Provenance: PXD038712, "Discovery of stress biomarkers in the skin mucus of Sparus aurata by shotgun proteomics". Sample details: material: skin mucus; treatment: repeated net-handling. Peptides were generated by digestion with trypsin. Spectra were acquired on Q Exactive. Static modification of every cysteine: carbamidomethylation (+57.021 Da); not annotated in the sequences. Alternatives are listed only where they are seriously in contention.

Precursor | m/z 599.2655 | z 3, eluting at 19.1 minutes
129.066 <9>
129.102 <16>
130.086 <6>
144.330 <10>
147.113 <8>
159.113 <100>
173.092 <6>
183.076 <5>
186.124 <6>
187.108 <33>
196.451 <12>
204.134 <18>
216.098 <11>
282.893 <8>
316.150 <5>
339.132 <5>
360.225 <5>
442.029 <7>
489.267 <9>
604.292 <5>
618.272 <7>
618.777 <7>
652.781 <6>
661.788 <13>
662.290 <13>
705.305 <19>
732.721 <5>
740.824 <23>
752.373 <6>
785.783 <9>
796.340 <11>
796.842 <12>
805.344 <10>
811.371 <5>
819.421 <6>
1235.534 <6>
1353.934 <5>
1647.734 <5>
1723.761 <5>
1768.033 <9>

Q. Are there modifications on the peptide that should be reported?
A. Modifications to report: none.

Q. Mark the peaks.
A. 147.113 is y1 +K, 204.134 is y2 +G, 360.225 is y4 +GV, 489.267 is y5 +E, 604.292 is y6 +D, 819.421 is y8 +SK, 1235.534 is y12, 661.788 is y13^2 +S, 705.305 is y14^2 +S, 740.824 is y15^2 +A, 805.344 is y16^2 +E, 187.108 is b2 +SV, 316.150 is b3 +E, 618.272 is b7, 129.102 is y1-18, 130.086 is y1-17, 186.124 is y2-18, 652.781 is y13-18^2, 796.340 is y16-18^2, 159.113 is a2, 662.290 is y13^2 iso1, 796.842 is y16-18^2 iso1

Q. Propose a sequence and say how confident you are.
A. {"SVEASSGDEDSKDEGVGK": "confident"}

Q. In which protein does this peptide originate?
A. Calcium uptake protein 1, mitochondrial (MICU1, A0A671YSS3), residues 90 to 107.

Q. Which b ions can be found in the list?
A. b2, b3 and b7.